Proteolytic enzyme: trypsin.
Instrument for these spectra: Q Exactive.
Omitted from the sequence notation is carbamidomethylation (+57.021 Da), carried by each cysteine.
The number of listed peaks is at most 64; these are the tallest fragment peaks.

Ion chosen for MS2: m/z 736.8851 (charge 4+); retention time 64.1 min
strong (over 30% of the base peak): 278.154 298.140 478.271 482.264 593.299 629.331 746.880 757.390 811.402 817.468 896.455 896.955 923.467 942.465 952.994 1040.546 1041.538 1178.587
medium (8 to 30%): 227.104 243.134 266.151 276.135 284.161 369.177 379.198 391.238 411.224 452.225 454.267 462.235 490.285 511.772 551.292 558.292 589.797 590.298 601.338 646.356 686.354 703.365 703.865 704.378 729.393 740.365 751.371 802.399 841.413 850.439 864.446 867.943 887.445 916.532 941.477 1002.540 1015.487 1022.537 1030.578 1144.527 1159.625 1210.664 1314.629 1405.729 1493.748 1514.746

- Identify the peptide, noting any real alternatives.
  APEALFQPSVLGLESGGIHVTTFN[+0.9840]SIMK - 0.98

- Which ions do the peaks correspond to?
  278.154,y2
391.238,y3
478.271,y4
593.299,y5
740.365,y6
841.413,y7
942.465,y8
1041.538,y9
1178.587,y10
589.797,y10^2
1405.729,y13
703.365,y13^2
746.880,y14^2
811.402,y15^2
867.943,y16^2
896.455,y17^2
952.994,y18^2
1002.540,y19^2
298.140,b3
369.177,b4
482.264,b5
629.331,b6
757.390,b7
941.477,b9
1040.546,b10
1210.664,b12
802.399,y15-18^2
887.445,y17-18^2
923.467,b9-18
1022.537,b10-18
454.267,a5
601.338,a6
729.393,a7
227.104,internal-PE
243.134,internal-LE
266.151,internal-PSV-18
276.135,internal-FQ
284.161,internal-PSV
411.224,internal-PEAL
558.292,internal-PEALF
686.354,internal-PEALFQ
590.298,y10^2 M+1
703.865,y13^2 M+1
896.955,y17^2 M+1